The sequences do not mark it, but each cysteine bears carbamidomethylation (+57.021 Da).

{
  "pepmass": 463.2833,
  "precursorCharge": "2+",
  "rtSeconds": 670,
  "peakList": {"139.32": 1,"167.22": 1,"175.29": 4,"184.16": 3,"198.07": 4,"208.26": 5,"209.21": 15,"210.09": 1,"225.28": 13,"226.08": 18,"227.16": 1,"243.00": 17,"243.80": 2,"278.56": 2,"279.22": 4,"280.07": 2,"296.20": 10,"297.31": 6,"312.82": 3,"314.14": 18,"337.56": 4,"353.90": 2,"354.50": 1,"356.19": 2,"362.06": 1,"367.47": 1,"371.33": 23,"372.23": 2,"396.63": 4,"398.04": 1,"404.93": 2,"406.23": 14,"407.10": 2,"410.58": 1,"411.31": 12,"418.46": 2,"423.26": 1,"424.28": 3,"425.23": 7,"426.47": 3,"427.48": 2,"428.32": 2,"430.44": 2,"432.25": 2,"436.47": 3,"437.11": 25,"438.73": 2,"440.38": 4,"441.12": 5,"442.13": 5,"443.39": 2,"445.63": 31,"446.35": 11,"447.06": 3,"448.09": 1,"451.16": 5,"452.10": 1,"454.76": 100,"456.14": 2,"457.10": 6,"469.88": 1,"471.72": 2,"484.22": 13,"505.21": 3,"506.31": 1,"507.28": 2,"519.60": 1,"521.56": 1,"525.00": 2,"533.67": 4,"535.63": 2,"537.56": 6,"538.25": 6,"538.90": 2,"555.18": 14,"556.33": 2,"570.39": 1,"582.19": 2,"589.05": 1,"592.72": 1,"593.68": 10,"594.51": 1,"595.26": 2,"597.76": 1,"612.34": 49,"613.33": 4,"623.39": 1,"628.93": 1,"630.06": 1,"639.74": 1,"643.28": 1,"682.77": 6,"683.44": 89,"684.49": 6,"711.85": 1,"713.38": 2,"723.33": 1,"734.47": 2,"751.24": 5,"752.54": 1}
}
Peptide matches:
1. NKAQIPVR - 0.99
Mods: none; Intensity explained: 45%; Backbone bonds with an ion: 5 of 7; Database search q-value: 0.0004; Stretches of unproven order: P6-R8
Peak identities: {"b2-H2O": 225.28, "b2-NH3": 226.08, "b2": 243.00, "b3-H2O": 296.20, "b3": 314.14, "y3": 371.33, "y3 isotope": 372.23, "y7++": 406.23, "b4-H2O": 424.28, "b4-NH3": 425.23, "b4": 442.13, "y4": 484.22, "b5-NH3": 538.25, "b5": 555.18, "b5 isotope": 556.33, "y5": 612.34, "y5 isotope": 613.33, "y6": 683.44, "y6 isotope": 684.49}

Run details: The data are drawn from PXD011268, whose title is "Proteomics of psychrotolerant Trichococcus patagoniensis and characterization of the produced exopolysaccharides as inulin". Sample: Trichococcus patagoniensis. For digestion, trypsin was used. Instrument: LTQ Orbitrap; fragmentation: CID. MS2 resolution: low (0.5 m/z tolerance).